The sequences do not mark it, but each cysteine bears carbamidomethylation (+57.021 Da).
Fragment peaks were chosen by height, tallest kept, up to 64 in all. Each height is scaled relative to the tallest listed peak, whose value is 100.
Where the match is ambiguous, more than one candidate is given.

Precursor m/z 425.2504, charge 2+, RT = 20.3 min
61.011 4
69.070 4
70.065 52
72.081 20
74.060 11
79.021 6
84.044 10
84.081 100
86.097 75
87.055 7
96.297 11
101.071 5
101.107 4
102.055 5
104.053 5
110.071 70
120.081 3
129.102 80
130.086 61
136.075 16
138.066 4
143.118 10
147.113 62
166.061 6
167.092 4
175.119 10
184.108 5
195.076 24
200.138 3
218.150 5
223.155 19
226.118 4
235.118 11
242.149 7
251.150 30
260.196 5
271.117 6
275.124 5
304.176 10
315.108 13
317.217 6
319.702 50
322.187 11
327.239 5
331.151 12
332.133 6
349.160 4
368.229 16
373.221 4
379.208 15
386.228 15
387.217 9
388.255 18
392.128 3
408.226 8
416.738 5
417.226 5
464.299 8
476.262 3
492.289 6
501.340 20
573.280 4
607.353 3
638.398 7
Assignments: imm P = 70.065, imm K-NH3 = 84.081, imm L/I = 86.097, a1 = 87.055, imm K = 101.107, imm H = 110.071, y1-H2O = 129.102, y1-NH3 = 130.086, y1 = 147.113, a2 = 184.108, b2-NH3 = 195.076, internal HL-CO = 223.155, internal PH = 235.118, internal LAG = 242.149, internal HL = 251.150, y2 = 260.196, y3 = 317.217, y6 2+ = 319.702, internal HLA = 322.187, b3-H2O = 331.151, b3-NH3 = 332.133, b3 = 349.160, y7 2+ = 368.229, internal HLAG = 379.208, y4 = 388.255, parent-NH3 2+ = 416.738, internal PHLAG = 476.262, y5 = 501.340, b6-NH3 = 573.280, y6 = 638.398
Ranked matches:
1. NPHLAGIK: 99%
Modifications: none; Monoisotopic mass: 848.4868 Da; Precursor error: -0.7 ppm; Intensity explained: 76%; Backbone bonds with an ion: 7 of 7; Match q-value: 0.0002; Protein's organism: Escherichia coli; Precursor neutral mass: 848.486 Da; Order not shown by the fragments: none

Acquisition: Source organism: Escherichia coli. Digestion of the proteins employed trypsin. MS/MS on Q Exactive, fragmentation by HCD.